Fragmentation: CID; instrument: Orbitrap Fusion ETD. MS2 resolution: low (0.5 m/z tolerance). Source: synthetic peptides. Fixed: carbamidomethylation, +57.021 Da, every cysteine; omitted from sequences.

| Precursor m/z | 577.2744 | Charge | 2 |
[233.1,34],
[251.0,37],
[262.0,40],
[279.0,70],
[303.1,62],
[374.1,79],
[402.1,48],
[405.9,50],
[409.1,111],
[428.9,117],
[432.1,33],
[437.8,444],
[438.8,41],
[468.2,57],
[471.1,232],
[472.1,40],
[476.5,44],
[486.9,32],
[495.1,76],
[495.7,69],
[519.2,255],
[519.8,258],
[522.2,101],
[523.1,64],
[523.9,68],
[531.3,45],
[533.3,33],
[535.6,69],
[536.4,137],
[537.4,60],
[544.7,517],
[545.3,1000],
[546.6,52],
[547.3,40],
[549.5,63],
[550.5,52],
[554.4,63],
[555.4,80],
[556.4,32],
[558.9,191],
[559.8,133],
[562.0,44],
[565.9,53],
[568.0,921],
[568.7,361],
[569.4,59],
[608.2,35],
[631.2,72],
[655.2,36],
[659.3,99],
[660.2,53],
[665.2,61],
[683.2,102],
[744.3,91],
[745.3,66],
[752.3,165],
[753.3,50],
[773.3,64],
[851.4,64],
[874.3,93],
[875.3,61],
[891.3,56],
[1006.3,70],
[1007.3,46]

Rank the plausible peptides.
(ac)-MEVSGHPQAR [95%]

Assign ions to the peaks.
b2	303.1
b3	402.1
y4 or b4-H2O	471.1
parent-H2O(2+)	568.0
y5	608.2
b6	683.2
y7	752.3
y7 isotope	753.3
y8	851.4
b8-NH3	891.3

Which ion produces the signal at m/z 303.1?
At m/z 303.1: b2, corresponding to the first 2 residues (ME), charge 1+.

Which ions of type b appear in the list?
b2, b3 and b6.